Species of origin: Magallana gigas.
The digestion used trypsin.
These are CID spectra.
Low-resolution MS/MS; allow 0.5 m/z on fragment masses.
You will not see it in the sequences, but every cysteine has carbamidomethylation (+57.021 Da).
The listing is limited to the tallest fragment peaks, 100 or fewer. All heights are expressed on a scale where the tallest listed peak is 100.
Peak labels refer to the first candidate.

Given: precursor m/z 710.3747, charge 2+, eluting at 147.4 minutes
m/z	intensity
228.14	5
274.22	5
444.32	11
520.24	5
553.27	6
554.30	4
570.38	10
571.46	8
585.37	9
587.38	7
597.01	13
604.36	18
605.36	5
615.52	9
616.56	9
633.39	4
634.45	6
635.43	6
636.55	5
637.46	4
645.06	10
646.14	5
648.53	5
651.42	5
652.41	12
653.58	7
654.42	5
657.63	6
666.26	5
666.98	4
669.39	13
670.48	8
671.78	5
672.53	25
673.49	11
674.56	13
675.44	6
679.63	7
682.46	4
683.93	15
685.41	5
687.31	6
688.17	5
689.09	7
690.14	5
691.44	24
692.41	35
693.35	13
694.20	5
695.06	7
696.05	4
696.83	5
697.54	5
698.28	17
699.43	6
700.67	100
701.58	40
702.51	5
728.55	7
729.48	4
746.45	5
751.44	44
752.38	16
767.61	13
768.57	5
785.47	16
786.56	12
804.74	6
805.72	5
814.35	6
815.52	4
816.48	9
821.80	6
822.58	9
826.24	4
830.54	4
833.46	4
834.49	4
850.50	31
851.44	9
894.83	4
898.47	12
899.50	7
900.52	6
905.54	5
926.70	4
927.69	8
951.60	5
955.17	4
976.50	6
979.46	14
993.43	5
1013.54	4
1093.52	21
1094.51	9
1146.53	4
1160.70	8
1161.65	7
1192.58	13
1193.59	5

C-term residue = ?
Arginine, symbol R.

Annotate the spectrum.
| m/z | ion |
|---|---|
| 274.22 | y2 |
| 444.32 | y4 |
| 604.36 | y5 |
| 751.44 | y6 |
| 850.50 | y7 |
| 979.46 | y8 |
| 1093.52 | y9 |
| 1192.58 | y10 |
| 597.01 | y10++ |
| 228.14 | b2 |
| 570.38 | b5 |
| 669.39 | b6 |
| 816.48 | b7 |
| 976.50 | b8 |
| 1146.53 | b10 |
| 833.46 | y7-NH3 |
| 553.27 | b5-NH3 |
| 651.42 | b6-H2O |
| 652.41 | b6-NH3 |
| 605.36 | y5 isotope |
| 752.38 | y6 isotope |
| 851.44 | y7 isotope |
| 1094.51 | y9 isotope |
| 1193.59 | y10 isotope |

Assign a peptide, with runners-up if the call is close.
INVNEVFCGLVR
Assignment confidence: 99%
Runners-up: none